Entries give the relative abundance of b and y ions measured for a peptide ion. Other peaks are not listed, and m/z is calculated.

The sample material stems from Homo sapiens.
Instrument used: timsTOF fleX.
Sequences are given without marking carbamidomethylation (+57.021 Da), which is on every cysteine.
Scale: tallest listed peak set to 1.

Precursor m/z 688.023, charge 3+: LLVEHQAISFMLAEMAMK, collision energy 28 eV
278.153,0.42(y2)  349.190,0.23(y3)  396.224,0.40(b7++)
397.201,0.30(y7++)  452.766,0.43(b8++)  462.721,0.38(y8++)
480.231,0.32(y4)  496.282,0.44(b9++)  569.816,0.40(b10++)
609.273,0.18(y5)  635.337,0.41(b11++)  680.311,0.39(y6)
691.879,0.38(b12++)  720.404,0.20(b6)  791.441,0.30(b7)
791.919,0.45(b14++)  793.395,1.00(y7)  892.957,0.14(b16++)
904.525,0.11(b8)  918.446,0.31(y16++)  924.435,0.21(y8)
974.988,0.23(y17++)  991.557,0.20(b9)  1071.504,0.26(y9)
1138.625,0.26(b10)  1158.536,0.19(y10)

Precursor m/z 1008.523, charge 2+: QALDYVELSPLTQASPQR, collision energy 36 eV
400.230,0.90(y3)  487.262,0.41(y4)  558.299,0.54(y5)
686.358,1.00(y6)  690.346,0.10(b6)  787.406,0.41(y7)
819.388,0.40(b7)  900.490,0.89(y8)  932.472,0.70(b8)
997.543,0.60(y9)  1019.504,0.11(b9)  1084.575,0.46(y10)
1197.659,0.86(y11)  1326.701,0.82(y12)

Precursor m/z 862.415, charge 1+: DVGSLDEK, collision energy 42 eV
359.156,0.33(b4)  391.182,0.94(y3)  504.266,0.53(y4)
587.267,1.00(b6)  591.298,0.31(y5)  648.320,0.67(y6)
716.310,0.87(b7)  747.388,0.49(y7)

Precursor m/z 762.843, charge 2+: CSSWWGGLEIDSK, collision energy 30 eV
234.145,0.57(y2)  335.102,0.58(b3)  349.172,0.66(y3)
462.256,0.61(y4)  521.181,0.65(b4)  704.383,0.44(y6)
707.261,0.66(b5)  761.404,0.67(y7)  818.425,0.88(y8)
1004.505,0.74(y9)  1176.514,0.28(b10)  1190.584,0.70(y10)
1291.541,1.00(b11)

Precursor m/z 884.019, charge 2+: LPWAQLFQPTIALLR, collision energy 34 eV
472.324,0.12(y4)  596.319,1.00(b5)  709.403,0.82(b6)
783.509,0.65(y7)  911.567,0.37(y8)  984.530,0.39(b8)
1058.636,0.70(y9)  1171.720,0.34(y10)  1370.815,0.31(y12)

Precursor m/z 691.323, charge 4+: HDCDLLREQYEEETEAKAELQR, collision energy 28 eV
408.240,1.00(y7++)  528.151,0.42(b4)  744.436,0.08(y6)
815.473,0.66(y7)  944.516,0.09(y8)  1009.923,0.18(b16++)